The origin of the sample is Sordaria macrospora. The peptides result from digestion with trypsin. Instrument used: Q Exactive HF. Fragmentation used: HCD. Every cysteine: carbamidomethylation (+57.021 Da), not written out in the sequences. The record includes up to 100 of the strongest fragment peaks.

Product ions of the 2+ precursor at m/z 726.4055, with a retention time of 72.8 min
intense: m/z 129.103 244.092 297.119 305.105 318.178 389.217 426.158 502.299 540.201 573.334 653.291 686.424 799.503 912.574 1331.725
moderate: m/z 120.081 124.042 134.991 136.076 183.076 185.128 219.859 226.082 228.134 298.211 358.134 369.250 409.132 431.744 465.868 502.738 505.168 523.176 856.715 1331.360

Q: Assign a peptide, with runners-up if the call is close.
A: (-17.03)-QANENIIIALAGNK [90%]

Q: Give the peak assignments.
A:
y1-H2O+	129.10
b2+	183.08
IA internal	185.13
NE-H2O internal	226.08
NI internal	228.13
NE internal	244.09
b3+	297.12
IIA internal	298.21
y3+	318.18
NEN internal	358.13
IALA internal	369.25
y4+	389.22
b4-NH3+	409.13
b4+	426.16
y5+	502.30
b5-NH3+	523.18
b5+	540.20
y6+	573.33
b6+	653.29
y7+	686.42
y8+	799.50
y9+	912.57

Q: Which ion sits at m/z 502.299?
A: What appears at m/z 502.299 is y5+, namely the last 5 residues (LAGNK), charge 1+.

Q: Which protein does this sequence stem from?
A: GTP-binding protein ypt5 (SMACR_01582, A0A8S9A339), residues 121 to 134.

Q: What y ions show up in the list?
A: y3, y4, y5, y6, y7, y8 and y9.